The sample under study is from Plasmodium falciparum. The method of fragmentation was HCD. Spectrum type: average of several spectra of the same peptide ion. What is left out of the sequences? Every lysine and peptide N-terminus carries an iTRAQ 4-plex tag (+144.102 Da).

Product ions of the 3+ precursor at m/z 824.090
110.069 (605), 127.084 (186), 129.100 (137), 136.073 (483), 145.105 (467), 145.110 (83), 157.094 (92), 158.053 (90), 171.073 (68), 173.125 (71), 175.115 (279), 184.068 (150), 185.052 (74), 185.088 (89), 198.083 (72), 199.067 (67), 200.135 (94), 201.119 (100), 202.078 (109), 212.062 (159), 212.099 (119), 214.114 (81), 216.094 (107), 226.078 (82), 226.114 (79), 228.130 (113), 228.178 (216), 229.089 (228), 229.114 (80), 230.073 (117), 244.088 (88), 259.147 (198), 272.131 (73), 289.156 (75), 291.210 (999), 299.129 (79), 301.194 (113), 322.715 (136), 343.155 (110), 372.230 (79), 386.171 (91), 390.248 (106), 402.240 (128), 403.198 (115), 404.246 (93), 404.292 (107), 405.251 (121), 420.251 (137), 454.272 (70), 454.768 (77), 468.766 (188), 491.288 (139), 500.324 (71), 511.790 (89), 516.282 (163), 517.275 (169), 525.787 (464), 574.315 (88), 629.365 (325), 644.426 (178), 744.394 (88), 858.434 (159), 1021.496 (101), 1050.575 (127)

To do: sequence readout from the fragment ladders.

In neutral form, the 3+ precursor at m/z 824.090 has a mass of 2469.248 Da.

y ions read from the C-terminal end; the starting point is water plus a proton (19.018):
y1 175.115: +156.097 = R
y2 289.156: +114.041 = N
y3 403.198: +114.042 = N
y4 516.282: +113.084 = L/I
y5 629.365: +113.083 = L/I
y6 744.394: +115.029 = D
y7 858.434: +114.040 = N
y8 1021.496: +163.062 = Y
Remaining mass between the last y ion and MH+: 1448.76 = an unread stretch

Stepping through the b ions from the N-terminus, beginning from a proton (1.007):
b1 259.147: +258.140 = N with the terminal +144.10
b2 372.230: +113.083 = L/I
b3 644.426: +272.196 = K(+144.10)
b ion 1050.575: +406.149 = an unread stretch

The complement of y 1021.496 lies 399.19 from b 1050.575: an unread stretch

These steps get as far as NLK[406.149 Da][399.19 Da]YNDLLNNR, leaving the gaps open. I and L are not distinguished.

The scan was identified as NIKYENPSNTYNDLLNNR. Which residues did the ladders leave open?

YEN accounts for the 406.149 gap (calc. 406.149).
PSNT accounts for the 399.19 gap (calc. 399.175).
Total: 2469.249 Da calculated, 2469.248 Da from the precursor.

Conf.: confident
Ions assigned: Imm-Y 136.07; cleaved tag 145.11; y1 175.12; b1 259.15; y2-NH3 272.13; y2 289.16; int(NPS) 299.13; b3^2 322.72; int(NDL) 343.16; b2 372.23; y3-NH3 386.17; y3 403.20; b4^2 404.25; b5^2 468.77; y4 516.28; b6-NH3^2 517.28; b6^2 525.79; b7^2 574.32; y5 629.37; b3 644.43; y6 744.39; y7 858.43; y8 1021.50; b6 1050.58